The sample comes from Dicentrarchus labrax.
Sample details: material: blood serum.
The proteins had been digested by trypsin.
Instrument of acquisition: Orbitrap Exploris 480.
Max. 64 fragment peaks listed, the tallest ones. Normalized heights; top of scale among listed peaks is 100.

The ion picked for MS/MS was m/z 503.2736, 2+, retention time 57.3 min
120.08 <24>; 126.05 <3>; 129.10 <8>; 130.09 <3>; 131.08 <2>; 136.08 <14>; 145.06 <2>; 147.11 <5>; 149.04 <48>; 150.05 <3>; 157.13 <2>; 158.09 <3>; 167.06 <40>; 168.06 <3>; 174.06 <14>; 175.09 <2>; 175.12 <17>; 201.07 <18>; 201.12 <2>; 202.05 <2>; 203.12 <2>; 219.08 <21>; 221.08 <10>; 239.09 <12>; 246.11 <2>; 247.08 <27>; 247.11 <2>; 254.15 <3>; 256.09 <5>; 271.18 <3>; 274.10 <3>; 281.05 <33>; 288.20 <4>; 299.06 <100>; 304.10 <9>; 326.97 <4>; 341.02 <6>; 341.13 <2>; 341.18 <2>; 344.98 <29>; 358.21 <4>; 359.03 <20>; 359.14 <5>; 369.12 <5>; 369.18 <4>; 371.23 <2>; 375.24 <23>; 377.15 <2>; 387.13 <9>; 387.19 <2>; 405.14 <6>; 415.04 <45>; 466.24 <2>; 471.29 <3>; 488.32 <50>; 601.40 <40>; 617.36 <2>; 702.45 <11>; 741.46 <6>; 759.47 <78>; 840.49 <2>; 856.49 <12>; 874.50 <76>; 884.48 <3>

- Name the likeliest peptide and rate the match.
  MDGTILSIR
Match confidence: firm

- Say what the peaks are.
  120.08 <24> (none); 126.05 <3> (none); 129.10 <8> (none); 130.09 <3> (none); 131.08 <2> (none); 136.08 <14> (none); 145.06 <2> (none); 147.11 <5> (none); 149.04 <48> (none); 150.05 <3> (none); 157.13 <2> (none); 158.09 <3> (y1-17); 167.06 <40> (none); 168.06 <3> (none); 174.06 <14> (none); 175.09 <2> (none); 175.12 <17> (y1); 201.07 <18> (none); 201.12 <2> (internal LS); 202.05 <2> (none); 203.12 <2> (none); 219.08 <21> (a2); 221.08 <10> (none); 239.09 <12> (none); 246.11 <2> (none); 247.08 <27> (b2); 247.11 <2> (none); 254.15 <3> (none); 256.09 <5> (internal DGT-18); 271.18 <3> (y2-17); 274.10 <3> (internal DGT); 281.05 <33> (none); 288.20 <4> (y2); 299.06 <100> (none); 304.10 <9> (b3); 326.97 <4> (none); 341.02 <6> (none); 341.13 <2> (none); 341.18 <2> (none); 344.98 <29> (none); 358.21 <4> (y3-17); 359.03 <20> (none); 359.14 <5> (none); 369.12 <5> (none); 369.18 <4> (none); 371.23 <2> (y7-18^2); 375.24 <23> (y3); 377.15 <2> (none); 387.13 <9> (b4-18); 387.19 <2> (internal DGTI); 405.14 <6> (b4); 415.04 <45> (none); 466.24 <2> (none); 471.29 <3> (y4-17); 488.32 <50> (y4); 601.40 <40> (y5); 617.36 <2> (none); 702.45 <11> (y6); 741.46 <6> (y7-18); 759.47 <78> (y7); 840.49 <2> (none); 856.49 <12> (y8-18); 874.50 <76> (y8); 884.48 <3> (none)

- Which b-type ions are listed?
  b2, b3 and b4.

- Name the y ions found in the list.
  y1, y2, y3, y4, y5, y6, y7 and y8.